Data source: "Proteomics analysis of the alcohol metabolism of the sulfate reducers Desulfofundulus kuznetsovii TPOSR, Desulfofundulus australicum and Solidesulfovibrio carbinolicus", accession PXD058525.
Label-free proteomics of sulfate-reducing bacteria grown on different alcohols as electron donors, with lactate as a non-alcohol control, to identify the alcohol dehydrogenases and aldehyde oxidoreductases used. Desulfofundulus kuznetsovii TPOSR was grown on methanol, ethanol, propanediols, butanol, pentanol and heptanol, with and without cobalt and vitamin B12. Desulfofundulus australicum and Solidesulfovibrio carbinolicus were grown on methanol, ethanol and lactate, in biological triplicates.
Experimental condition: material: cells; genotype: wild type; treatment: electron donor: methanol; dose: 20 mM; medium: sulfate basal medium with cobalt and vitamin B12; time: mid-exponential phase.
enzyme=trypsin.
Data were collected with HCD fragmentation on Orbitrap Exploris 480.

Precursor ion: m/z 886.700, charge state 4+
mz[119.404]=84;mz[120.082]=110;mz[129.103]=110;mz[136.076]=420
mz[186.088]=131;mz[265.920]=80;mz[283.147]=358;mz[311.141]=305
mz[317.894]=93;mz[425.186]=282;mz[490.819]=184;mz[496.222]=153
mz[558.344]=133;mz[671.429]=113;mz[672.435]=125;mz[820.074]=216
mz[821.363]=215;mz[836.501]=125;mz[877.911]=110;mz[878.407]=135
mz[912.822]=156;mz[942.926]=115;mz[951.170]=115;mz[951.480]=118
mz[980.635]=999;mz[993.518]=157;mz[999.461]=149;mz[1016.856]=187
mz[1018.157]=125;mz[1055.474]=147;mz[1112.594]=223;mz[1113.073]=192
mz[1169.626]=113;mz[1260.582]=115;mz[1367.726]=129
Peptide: YFNAAGADPDGQIGEDHDPETHLIPLVIAAALGR (0.90)
PTMs: none | Chemical formula: C157H239N43O51 | Intensity explained: 59% | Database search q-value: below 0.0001 | Protein match: UDP-glucose 4-epimerase (galE, A0A4P6HMU2) | Protein positions: 169-202 | Neutral mass: 3542.771 Da | Order not shown by the fragments: Y1-F2, A5-D8, P9-I13, G14-T21, H22-I24, P25-V27, A29-R34
Ions assigned: Imm-F (120.082) | Imm-Y (136.076) | int(NA) (186.088) | a2+ (283.147) | b2+ (311.141) | b3+ (425.186) | y10++ (490.819) | b4+ (496.222) | y6+ (558.344) | y7+ (671.429) | y13++ (672.435) | y10+ (980.635) | y30+++ (1016.856) | y21++ (1112.594) | y26++ (1367.726)